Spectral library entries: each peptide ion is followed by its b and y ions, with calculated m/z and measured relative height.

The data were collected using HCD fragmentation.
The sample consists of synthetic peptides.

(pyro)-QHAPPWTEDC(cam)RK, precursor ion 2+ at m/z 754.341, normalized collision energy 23
249.098 10 b_2
320.135 26 b_3
417.188 5 b_4
463.245 13 y_3
497.724 1 y_7^2
546.251 2 y_8^2
578.271 2 y_4
594.777 100 y_9^2
630.296 16 y_10^2
681.288 4 b_11^2
700.320 4 b_6
707.314 3 y_5
808.362 10 y_6
930.410 1 b_8
994.441 2 y_7
1045.437 7 b_9
1091.494 9 y_8
1188.547 21 y_9
1259.584 2 y_10

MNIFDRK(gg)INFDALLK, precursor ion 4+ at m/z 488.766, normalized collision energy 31
147.113 28 y_1
187.144 2 y_3^2
222.663 2 y_4^2
246.091 38 b_2
260.197 33 y_2
353.710 5 y_6^2
359.175 5 b_3
373.281 17 y_3
444.318 43 y_4
510.258 2 b_7^2
531.963 7 y_12^3
559.345 39 y_5
566.800 5 b_8^2
569.658 10 y_13^3
607.672 4 y_14^3
623.822 3 b_9^2
666.393 7 y_10^2
706.413 27 y_6
723.907 18 y_11^2
790.388 2 b_12^2
797.441 100 y_12^2
820.456 21 y_7
853.983 7 y_13^2
933.540 2 y_8
1132.593 2 b_8

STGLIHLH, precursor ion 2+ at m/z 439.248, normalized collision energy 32
156.077 100 y_1
189.087 57 b_2
246.108 20 b_3
260.156 11 y_4^2
269.161 76 y_2
316.698 9 y_5^2
345.208 17 y_6^2
359.193 4 b_4
395.732 13 y_7^2
406.220 85 y_3
519.304 66 y_4
609.336 5 b_6
632.388 18 y_5
689.409 88 y_6
790.457 5 y_7

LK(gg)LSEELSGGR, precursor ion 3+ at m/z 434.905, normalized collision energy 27
175.119 3 y_1
188.601 6 y_4^2
232.140 3 y_2
245.143 4 y_5^2
289.162 26 y_3
343.198 1 b_5^2
356.229 6 b_2
376.194 100 y_4
407.719 2 b_6^2
469.313 5 b_3
489.278 26 y_5
556.345 4 b_4
595.312 1 y_10^2
618.321 6 y_6
685.388 13 b_5
814.430 34 b_6
927.515 2 b_7

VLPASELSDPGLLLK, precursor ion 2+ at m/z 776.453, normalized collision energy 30
147.113 4 y_1
213.160 6 b_2
260.197 5 y_2
310.213 2 b_3
373.281 4 y_3
381.250 3 b_4
597.324 2 b_6
640.439 60 y_6
670.377 100 y_13^2
710.408 1 b_7
726.919 4 y_14^2
755.466 6 y_7
842.498 21 y_8
912.467 1 b_9
955.582 13 y_9
1084.625 7 y_10
1171.657 25 y_11
1242.694 9 y_12
1339.747 14 y_13

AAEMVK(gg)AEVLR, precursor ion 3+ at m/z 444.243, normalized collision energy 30
143.081 37 b_2
175.119 17 y_1
272.124 22 b_3
288.203 18 y_2
387.271 30 y_3
403.165 8 b_4
415.248 26 y_6^2
464.782 25 y_7^2
502.233 3 b_5
516.314 47 y_4
530.303 11 y_8^2
587.351 100 y_5
594.824 1 y_9^2
630.342 2 y_10^2
744.371 1 b_6
829.489 39 y_6
928.557 15 y_7
1059.598 4 y_8

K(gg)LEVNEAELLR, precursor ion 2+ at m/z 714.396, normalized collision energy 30
175.119 8 y_1
288.203 4 y_2
356.229 20 b_2
401.287 7 y_3
485.272 24 b_3
530.330 5 y_4
584.340 11 b_4
601.367 12 y_5
698.383 2 b_5
730.409 11 y_6
827.426 4 b_6
844.452 45 y_7
898.463 1 b_7
943.521 46 y_8
1027.505 2 b_8
1072.563 100 y_9
1140.589 2 b_9
1185.647 24 y_10
1253.674 2 b_10

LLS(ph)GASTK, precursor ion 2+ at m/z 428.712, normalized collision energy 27
147.113 29 y_1
227.175 36 b_2
248.160 9 y_2
335.193 16 y_3
372.170 20 y_7^2
394.174 6 b_3
406.230 6 y_4
463.251 28 y_5
630.249 100 y_6
743.333 17 y_7

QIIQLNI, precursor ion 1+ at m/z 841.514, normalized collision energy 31
242.150 100 b_2
246.145 8 y_2
355.234 48 b_3
359.229 5 y_3
483.293 30 b_4
487.287 7 y_4
596.377 12 b_5

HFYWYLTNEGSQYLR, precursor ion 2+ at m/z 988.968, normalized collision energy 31
175.119 9 y_1
285.135 100 b_2
288.203 2 y_2
448.198 31 b_3
451.266 3 y_3
579.325 2 y_4
634.277 10 b_4
666.357 2 y_5
723.378 17 y_6
797.341 10 b_5
852.421 7 y_7
910.425 6 b_6
966.464 14 y_8
1011.472 2 b_7
1067.512 32 y_9
1180.596 32 y_10
1343.659 37 y_11
1529.738 34 y_12
1692.802 49 y_13
1839.870 10 y_14

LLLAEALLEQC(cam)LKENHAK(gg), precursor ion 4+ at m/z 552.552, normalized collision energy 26
227.175 43 b_2
261.156 3 y_1
340.259 6 b_3
411.297 5 b_4
414.540 3 y_9^3
420.720 3 y_6^2
457.554 3 y_10^3
477.262 4 y_7^2
495.249 21 y_11^3
532.944 3 y_12^3
540.339 10 b_5
557.277 10 y_8^2
611.376 46 b_6
621.306 23 y_9^2
623.316 6 y_15^3
661.011 23 y_16^3
685.828 94 y_10^2
724.460 23 b_7
742.370 100 y_11^2
798.912 23 y_12^2
834.430 27 y_13^2
840.432 6 y_6
898.952 33 y_14^2
934.470 24 y_15^2

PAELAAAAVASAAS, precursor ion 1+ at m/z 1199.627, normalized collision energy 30
169.097 10 b_2
298.140 35 b_3
411.224 32 b_4
482.261 40 b_5
553.298 51 b_6
624.335 77 b_7
695.372 100 b_8
794.441 42 b_9
865.478 21 b_10
952.510 6 b_11

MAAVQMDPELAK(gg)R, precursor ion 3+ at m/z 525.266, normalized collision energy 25
175.119 6 y_1
203.085 22 b_2
244.651 1 y_3^2
274.122 22 b_3
301.193 5 y_4^2
373.190 14 b_4
414.240 100 y_6^2
417.257 12 y_2
471.754 7 y_7^2
488.294 35 y_3
501.249 21 b_5
537.274 4 y_8^2
601.303 9 y_9^2
601.378 31 y_4
632.289 6 b_6
650.838 12 y_10^2
686.356 21 y_11^2
721.875 19 y_12^2
730.421 12 y_5
747.316 20 b_7
827.473 60 y_6
942.500 14 y_7
973.412 9 b_9
1073.541 10 y_8
1201.599 2 y_9